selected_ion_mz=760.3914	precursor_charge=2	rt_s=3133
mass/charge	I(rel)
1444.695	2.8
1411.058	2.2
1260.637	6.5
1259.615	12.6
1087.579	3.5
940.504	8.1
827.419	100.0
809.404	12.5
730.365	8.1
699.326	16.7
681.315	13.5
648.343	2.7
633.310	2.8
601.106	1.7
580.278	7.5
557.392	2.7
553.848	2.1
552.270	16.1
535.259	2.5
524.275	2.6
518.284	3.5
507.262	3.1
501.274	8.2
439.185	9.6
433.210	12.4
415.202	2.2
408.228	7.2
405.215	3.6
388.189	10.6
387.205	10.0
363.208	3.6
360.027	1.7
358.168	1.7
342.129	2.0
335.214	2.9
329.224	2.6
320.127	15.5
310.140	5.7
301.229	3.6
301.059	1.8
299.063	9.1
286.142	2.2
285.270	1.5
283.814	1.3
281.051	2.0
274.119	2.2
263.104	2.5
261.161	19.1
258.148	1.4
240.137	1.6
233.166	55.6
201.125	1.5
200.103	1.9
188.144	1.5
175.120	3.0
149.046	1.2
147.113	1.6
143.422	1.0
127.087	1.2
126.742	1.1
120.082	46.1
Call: FIGDFLPPDELEK - near certain
Modified residues: none | Monoisotopic mass: 1518.7606 Da | Matched intensity: 74% | Bonds covered: 8 of 12 | Protein's organism: Homo sapiens | Observed mass: 1518.768 Da
Peak assignments:
120.08: imm(F)
147.11: y1+
233.17: a2+
258.15: y2-H2O+
261.16: b2+
263.10: internal DF
286.14: internal IGD
310.14: internal PPD
320.13: internal GDF
342.13: internal PDE
405.22: a4+
415.20: b4-H2O+
433.21: b4+
439.19: internal PPDE
518.28: y4+
552.27: internal PPDEL
580.28: b5+
633.31: y5+
681.32: internal PPDELE
730.37: y6+
809.40: y7-H2O+
827.42: y7+
940.50: y8+
1087.58: y9+
1259.62: y11+

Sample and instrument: The origin of the sample is Homo sapiens. MS/MS fragmentation: HCD.